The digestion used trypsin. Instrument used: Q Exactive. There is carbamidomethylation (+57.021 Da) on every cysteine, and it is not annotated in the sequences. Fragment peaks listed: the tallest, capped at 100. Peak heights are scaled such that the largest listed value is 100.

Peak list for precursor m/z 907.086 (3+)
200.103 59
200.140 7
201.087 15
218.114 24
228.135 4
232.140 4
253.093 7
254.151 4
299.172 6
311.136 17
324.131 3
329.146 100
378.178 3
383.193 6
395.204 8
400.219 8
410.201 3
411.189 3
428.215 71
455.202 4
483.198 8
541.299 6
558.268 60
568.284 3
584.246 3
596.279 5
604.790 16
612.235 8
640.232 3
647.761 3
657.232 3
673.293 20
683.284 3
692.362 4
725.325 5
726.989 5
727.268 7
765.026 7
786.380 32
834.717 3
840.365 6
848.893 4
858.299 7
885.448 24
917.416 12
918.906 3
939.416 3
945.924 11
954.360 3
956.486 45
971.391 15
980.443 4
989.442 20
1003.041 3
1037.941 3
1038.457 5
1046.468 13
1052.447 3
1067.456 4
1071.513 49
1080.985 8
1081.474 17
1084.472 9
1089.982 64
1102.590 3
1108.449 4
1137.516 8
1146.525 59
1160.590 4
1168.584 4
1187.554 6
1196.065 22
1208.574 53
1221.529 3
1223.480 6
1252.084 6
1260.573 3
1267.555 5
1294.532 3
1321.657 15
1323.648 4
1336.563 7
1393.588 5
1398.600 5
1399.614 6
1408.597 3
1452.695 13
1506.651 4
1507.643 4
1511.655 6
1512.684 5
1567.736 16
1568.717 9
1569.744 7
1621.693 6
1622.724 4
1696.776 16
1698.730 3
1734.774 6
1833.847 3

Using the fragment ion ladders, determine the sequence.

Since the precursor at m/z 907.086 has charge 3+, its neutral mass is 2718.236 Da.

For the y series, read from the C-terminus and start from water plus a proton (19.018):
y2 232.140: +213.122 = tentatively G + R, or N + V, order unknown
y3 395.204: +163.064 = Y
y4 558.268: +163.064 = Y
y5 673.293: +115.025 = D
y6 786.380: +113.087 = L/I
y7 885.448: +99.068 = V
y8 956.486: +71.038 = A
y9 1071.513: +115.027 = D
y10 1208.574: +137.061 = H
y11 1321.657: +113.083 = L/I
y12 1452.695: +131.038 = M
y13 1567.736: +115.041 = D
y14 1696.776: +129.040 = E
Between the last y ion and the whole peptide (MH+): 1022.47 = an unresolved gap

From a start of one proton (1.007), the b ions read from the N-terminal end:
b2 201.087: +200.080 = tentatively A + E, order unknown
b3 329.146: +128.059 = Q
b4 428.215: +99.069 = V
b5 541.299: +113.084 = L/I
b(n) 1267.555: +726.256 = an unresolved gap
b(n) 1398.600: +131.045 = M

Given the precursor mass, the b ion at 541.299 and the y ion at 1696.776 break bonds that are 482.18 apart: an unresolved gap

Sequence with mass gaps: {200.080}QVL{482.18}EDMLHDAVLDYY{213.122}. Mass does not tell L from I, so L stands for either.

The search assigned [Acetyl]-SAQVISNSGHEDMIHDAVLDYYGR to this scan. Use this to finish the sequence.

- [Acetyl]-SA: calculated 200.080, observed 200.080
- SNSGH: calculated 482.187, observed 482.18
- GR: calculated 213.123, observed 213.122
Whole peptide: calculated 2718.234 Da, measured 2718.236.

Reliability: confident, 99%
Explained peaks: internal AQ (200.103), internal QV-CO (200.140), b2 (201.087), internal QV (228.135), y2 (232.140), internal HD (253.093), internal AQV (299.172), b3-H2O (311.136), internal GHE (324.131), b3 (329.146), y3-NH3 (378.178), y3 (395.204), a4 (400.219), b4-H2O (410.201), b4-NH3 (411.189), b4 (428.215), b5 (541.299), y4 (558.268), y10-NH3 2+ (596.279), y10 2+ (604.790), y5 (673.293), y6 (786.380), y14 2+ (848.893), y7 (885.448), y15 2+ (917.416), y16 2+ (945.924), y8 (956.486), y17-H2O 2+ (980.443), y17 2+ (989.442), y18 2+ (1046.468), y9 (1071.513), y19-H2O 2+ (1080.985), y19 2+ (1089.982), y20-H2O 2+ (1137.516), y20 2+ (1146.525), y21-NH3 2+ (1187.554), y21 2+ (1196.065), y10 (1208.574), b12 (1267.555), y11 (1321.657), b13 (1398.600), b13 iso1 (1399.614), y12 (1452.695), y13 (1567.736), y14 (1696.776)